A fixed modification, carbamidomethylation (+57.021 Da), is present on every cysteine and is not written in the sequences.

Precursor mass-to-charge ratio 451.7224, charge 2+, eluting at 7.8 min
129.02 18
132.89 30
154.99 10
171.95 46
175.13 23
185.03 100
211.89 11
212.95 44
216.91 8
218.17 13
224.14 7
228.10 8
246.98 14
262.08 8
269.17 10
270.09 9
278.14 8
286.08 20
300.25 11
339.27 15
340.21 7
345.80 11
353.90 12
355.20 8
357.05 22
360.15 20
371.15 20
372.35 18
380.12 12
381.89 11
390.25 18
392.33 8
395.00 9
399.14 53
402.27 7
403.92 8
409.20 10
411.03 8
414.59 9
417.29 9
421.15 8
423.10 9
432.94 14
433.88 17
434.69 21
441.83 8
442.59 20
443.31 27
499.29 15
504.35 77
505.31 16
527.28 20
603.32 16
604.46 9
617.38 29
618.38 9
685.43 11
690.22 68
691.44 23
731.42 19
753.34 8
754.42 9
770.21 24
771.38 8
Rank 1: GNNLKENN (99%)
Modified residues: none; Theoretical neutral mass: 901.4254 Da; Matched intensity: 35%; Cleavages seen: 6 of 7; Organism: Escherichia coli; Neutral mass: 901.430 Da
Fragment assignments:
m/z 132.89: y1
m/z 154.99: b2-17
m/z 171.95: b2
m/z 246.98: y2
m/z 269.17: b3-17
m/z 286.08: b3
m/z 399.14: b4
m/z 442.59: prec-18^2+
m/z 504.35: y4
m/z 505.31: y4 isotope
m/z 527.28: b5
m/z 617.38: y5
m/z 618.38: y5 isotope
m/z 731.42: y6
m/z 753.34: b7-17
m/z 770.21: b7
m/z 771.38: b7 isotope

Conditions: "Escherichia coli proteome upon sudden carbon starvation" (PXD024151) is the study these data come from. Organism of origin: Escherichia coli. Sample conditions: material: cells. enzyme=trypsin. Instrument and fragmentation method: LTQ Orbitrap Elite, CID. Fragments were measured at unit resolution, so match them within 0.5 m/z.